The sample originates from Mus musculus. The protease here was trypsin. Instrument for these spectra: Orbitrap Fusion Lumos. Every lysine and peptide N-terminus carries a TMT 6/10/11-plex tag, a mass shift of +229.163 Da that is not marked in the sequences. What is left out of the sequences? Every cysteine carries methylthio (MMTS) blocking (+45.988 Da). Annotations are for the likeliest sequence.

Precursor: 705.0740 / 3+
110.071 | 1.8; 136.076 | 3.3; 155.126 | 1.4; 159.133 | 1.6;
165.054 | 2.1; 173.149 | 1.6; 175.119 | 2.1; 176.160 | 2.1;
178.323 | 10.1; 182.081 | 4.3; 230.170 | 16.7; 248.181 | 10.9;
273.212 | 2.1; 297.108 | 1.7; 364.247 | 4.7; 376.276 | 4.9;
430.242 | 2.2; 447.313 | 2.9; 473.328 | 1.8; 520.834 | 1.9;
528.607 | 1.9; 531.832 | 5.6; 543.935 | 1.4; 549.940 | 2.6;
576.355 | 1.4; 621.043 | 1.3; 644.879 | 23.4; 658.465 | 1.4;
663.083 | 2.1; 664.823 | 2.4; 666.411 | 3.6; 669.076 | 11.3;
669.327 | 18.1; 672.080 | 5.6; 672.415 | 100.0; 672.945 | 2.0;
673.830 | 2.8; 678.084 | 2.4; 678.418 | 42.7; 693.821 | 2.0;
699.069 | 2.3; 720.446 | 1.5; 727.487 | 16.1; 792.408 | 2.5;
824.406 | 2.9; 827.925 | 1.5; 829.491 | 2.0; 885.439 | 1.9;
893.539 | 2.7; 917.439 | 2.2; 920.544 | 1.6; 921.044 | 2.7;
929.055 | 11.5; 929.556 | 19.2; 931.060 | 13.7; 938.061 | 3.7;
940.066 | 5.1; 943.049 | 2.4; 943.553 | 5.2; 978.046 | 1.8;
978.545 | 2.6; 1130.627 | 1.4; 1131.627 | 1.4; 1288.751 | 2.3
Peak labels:
376.276 → y1 +K
447.313 → y2 +A
576.355 → y3 +E
531.832 → y5(2+) +KE
1288.751 → y7 +PE
644.879 → y7(2+)
658.465 → b2 +AK
727.487 → b3-H3PO4
364.247 → b3-H3PO4(2+)
720.446 → b7-H3PO4(2+)
273.212 → a1
672.415 → precursor-H3PO4(3+)
699.069 → precursor-H2O(3+)
230.170 → cleaved tag
Sequences that fit: {"AKS(ph)PEKEEAK": "99%"}
Chemical formula: C79[13C]16H162N17[15N]4O29P; Mass error: -0.1 ppm; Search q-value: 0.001; From protein: Neurofilament heavy polypeptide (Nefh, P19246); Location: 865-874; Organism: Mus musculus; Order not shown by the fragments: A1-K2, P4-E5, K6-E7